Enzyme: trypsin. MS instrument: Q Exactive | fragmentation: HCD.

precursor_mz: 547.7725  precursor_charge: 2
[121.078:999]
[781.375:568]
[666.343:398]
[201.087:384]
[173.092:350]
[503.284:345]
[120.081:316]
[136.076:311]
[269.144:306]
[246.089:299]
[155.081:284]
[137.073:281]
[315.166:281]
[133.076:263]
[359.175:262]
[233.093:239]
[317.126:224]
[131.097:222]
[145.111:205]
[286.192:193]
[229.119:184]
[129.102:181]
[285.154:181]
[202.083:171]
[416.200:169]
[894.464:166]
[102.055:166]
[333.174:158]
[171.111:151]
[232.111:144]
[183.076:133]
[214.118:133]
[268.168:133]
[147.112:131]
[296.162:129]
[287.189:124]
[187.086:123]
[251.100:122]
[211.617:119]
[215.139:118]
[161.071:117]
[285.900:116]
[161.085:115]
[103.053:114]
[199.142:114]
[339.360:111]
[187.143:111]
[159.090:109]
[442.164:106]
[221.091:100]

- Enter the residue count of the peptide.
  Peptide length = 10 residues.

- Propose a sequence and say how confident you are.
  EAIDYGLADK, probability 0.99

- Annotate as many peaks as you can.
  147.112 (y(1)); 333.174 (y(3)); 503.284 (y(5)); 666.343 (y(6)); 781.375 (y(7)); 894.464 (y(8)); 201.087 (b(2)); 129.102 (y(1)-H2O); 315.166 (y(3)-H2O); 183.076 (b(2)-H2O); 296.162 (b(3)-H2O); 102.055 (a(1)); 173.092 (a(2)); 136.076 (Y immonium)

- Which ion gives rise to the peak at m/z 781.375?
  m/z 781.375, ion y(7), the last 7 residues (DYGLADK), charge 1+.

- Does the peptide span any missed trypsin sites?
  None were missed.

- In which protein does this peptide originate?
  ATP-dependent Clp protease proteolytic subunit (LOC112293549, A0A2K1J942), residues 342 to 351.